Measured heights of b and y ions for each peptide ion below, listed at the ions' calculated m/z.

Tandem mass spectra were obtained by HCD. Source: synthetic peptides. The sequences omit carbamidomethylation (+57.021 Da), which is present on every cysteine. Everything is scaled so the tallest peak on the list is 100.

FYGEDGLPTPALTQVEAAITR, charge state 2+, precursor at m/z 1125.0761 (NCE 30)
175.1190 : 3 <y1> | 276.1666 : 5 <y2> | 311.1390 : 5 <b2> | 368.1605 : 4 <b3> | 389.2507 : 4 <y3> |
460.2878 : 4 <y4> | 497.2031 : 5 <b4> | 531.3250 : 6 <y5> | 612.2300 : 5 <b5> | 635.3617 : 9 <y12²⁺> |
660.3675 : 5 <y6> | 734.4119 : 6 <y14²⁺> | 759.4359 : 4 <y7> | 782.3356 : 10 <b7> | 790.9540 : 2 <y15²⁺> |
887.4945 : 4 <y8> | 988.5422 : 10 <y9> | 1101.6262 : 4 <y10> | 1172.6633 : 2 <y11> | 1269.7162 : 32 <y12> |
1370.7638 : 4 <y13> | 1467.8165 : 100 <y14> | 1637.9221 : 4 <y16> | 1752.9491 : 2 <y17>

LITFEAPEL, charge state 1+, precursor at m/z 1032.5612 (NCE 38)
132.1019 : 3 <y1> | 227.1754 : 65 <b2> | 261.1445 : 12 <y2> | 328.2231 : 37 <b3> | 358.1973 : 100 <y3> |
429.2344 : 10 <y4> | 475.2915 : 3 <b4> | 604.3341 : 2 <b5>

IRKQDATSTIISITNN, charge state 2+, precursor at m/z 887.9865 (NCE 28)
133.0608 : 25 <y1> | 247.1037 : 32 <y2> | 348.1514 : 100 <y3> | 461.2354 : 12 <y4> | 501.2724 : 12 <b9²⁺> |
548.2675 : 29 <y5> | 557.8144 : 36 <b10²⁺> | 614.3564 : 33 <b11²⁺> | 641.3729 : 20 <b5> | 657.8724 : 60 <b12²⁺> |
661.3515 : 19 <y6> | 714.4145 : 28 <b13²⁺> | 764.9383 : 39 <b14²⁺> | 813.4577 : 30 <b7> | 821.9598 : 26 <b15²⁺> |
900.4897 : 13 <b8> | 1114.6215 : 57 <b10> | 1227.7056 : 95 <b11> | 1314.7375 : 25 <b12> | 1427.8217 : 50 <b13>

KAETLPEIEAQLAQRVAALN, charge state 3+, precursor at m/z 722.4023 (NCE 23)
133.0608 : 33 <y1> | 200.1394 : 1 <b2> | 246.1448 : 22 <y2> | 317.1819 : 13 <y3> | 388.2191 : 5 <y4> |
441.7502 : 1 <b8²⁺> | 487.2875 : 2 <y5> | 506.2715 : 4 <b9²⁺> | 541.7900 : 5 <b10²⁺> | 543.3137 : 9 <b5> |
577.8356 : 1 <y11²⁺> | 605.8193 : 6 <b11²⁺> | 643.3886 : 3 <y6> | 662.3614 : 9 <b12²⁺> | 697.8799 : 2 <b13²⁺> |
761.9092 : 2 <b14²⁺> | 769.4091 : 4 <b7> | 771.4471 : 6 <y7> | 839.9598 : 11 <b15²⁺> | 842.4843 : 12 <y8> |
889.4940 : 20 <b16²⁺> | 925.0125 : 55 <b17²⁺> | 955.5684 : 4 <y9> | 960.5311 : 100 <b18²⁺> | 1011.5357 : 4 <b9> |
1017.0731 : 36 <b19²⁺> | 1082.5729 : 2 <b10> | 1210.6313 : 2 <b11>

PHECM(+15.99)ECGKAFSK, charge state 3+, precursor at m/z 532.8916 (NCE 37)
147.1128 : 35 <y1> | 234.1448 : 45 <y2> | 235.1190 : 100 <b2> | 262.5997 : 6 <b4²⁺> | 336.1174 : 5 <b5²⁺> |
364.1616 : 14 <b3> | 381.2133 : 21 <y3> | 399.2024 : 13 <y7²⁺> | 400.6387 : 4 <b6²⁺> | 452.2504 : 29 <y4> |
524.1922 : 22 <b4> | 580.3453 : 6 <y5> | 608.7308 : 10 <b10²⁺> | 617.2567 : 5 <y10²⁺> | 637.3668 : 33 <y6> |
671.2276 : 8 <b5> | 681.7780 : 4 <y11²⁺> | 682.2650 : 6 <b11²⁺> | 750.3074 : 13 <y12²⁺> | 797.3975 : 21 <y7> |
800.2702 : 14 <b6> | 926.4400 : 10 <y8> | 1017.3223 : 6 <b8>

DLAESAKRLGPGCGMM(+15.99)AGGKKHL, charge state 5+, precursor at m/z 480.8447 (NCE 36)
132.1019 : 100 <y1> | 229.1183 : 59 <b2> | 269.1608 : 91 <y2> | 291.6897 : 4 <y5²⁺> | 300.1554 : 7 <b3> |
320.2005 : 17 <y6²⁺> | 355.7190 : 16 <y7²⁺> | 397.2558 : 31 <y3> | 399.2192 : 3 <b12³⁺> | 402.5244 : 4 <y11³⁺> |
429.2367 : 31 <y8²⁺> | 436.2352 : 3 <b8²⁺> | 453.8825 : 7 <y13³⁺> | 492.7773 : 14 <b9²⁺> | 494.7570 : 13 <y9²⁺> |
521.2880 : 10 <b10²⁺> | 523.2677 : 46 <y10²⁺> | 562.6180 : 4 <y16³⁺> | 582.3722 : 11 <y5> | 598.3251 : 27 <b12²⁺> |
603.2830 : 8 <y11²⁺> | 605.3164 : 9 <y17³⁺> | 628.9954 : 6 <y18³⁺> | 631.7938 : 10 <y12²⁺> | 639.3937 : 32 <y6> |
658.0061 : 42 <y19³⁺> | 701.0203 : 6 <y20³⁺> | 710.4308 : 28 <y7> | 857.4662 : 15 <y8>